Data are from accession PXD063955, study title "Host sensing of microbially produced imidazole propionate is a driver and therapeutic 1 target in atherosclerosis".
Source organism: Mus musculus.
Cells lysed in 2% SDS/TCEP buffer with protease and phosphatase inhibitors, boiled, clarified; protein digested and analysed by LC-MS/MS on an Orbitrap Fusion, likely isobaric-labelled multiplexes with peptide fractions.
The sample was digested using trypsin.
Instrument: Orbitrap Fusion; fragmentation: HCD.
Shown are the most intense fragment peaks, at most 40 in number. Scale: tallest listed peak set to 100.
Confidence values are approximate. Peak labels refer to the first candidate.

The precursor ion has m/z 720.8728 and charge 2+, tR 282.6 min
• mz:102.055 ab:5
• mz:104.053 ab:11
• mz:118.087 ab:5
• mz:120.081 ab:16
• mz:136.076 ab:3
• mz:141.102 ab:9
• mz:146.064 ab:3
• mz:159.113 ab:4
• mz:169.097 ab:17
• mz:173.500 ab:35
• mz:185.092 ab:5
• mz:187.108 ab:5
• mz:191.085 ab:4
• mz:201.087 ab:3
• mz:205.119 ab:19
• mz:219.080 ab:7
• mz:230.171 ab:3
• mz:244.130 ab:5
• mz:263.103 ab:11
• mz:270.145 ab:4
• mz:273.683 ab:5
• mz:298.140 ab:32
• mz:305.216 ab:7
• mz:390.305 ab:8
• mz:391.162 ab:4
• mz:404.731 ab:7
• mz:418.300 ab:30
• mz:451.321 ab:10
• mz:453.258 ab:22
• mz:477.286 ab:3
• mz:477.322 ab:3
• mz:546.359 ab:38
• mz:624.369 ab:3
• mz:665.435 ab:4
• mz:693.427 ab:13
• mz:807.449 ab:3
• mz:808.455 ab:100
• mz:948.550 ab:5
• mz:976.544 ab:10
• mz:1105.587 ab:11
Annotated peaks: y1 +V (118.087); y2 +S (205.119); b1 +(+304.21)-I (418.300); b2 +Q (546.359); b3 +F (693.427); b4 +D (808.455); b6 +PA (976.544); b7 +E (1105.587); y2-H2O (187.108); a1 (390.305); a3 (665.435); a6 (948.550); int. PA-CO (141.102); int. PA (169.097); int. MS-CO (191.085); int. AE (201.087); int. MS (219.080); int. FD (263.103); int. PAE (298.140); int. QFD (391.162); immonium E (102.055); immonium M (104.053); immonium F (120.081); tag ion (305.216)
Call: (+304.21)-IQFDPAEMSV
Probability correct: 0.99
Could also be: nothing close
Molecular formula: C58[13C]7H102N12[15N]2O20S
Calculated mass: 1439.7291 Da
Mass error: +1.3 ppm
Bond coverage: 8 of 9
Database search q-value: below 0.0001
From protein: Antiviral innate immune response receptor RIG-I (Rigi, Q6Q899)
Organism: Mus musculus
Order not fixed by the main ion series: P5-A6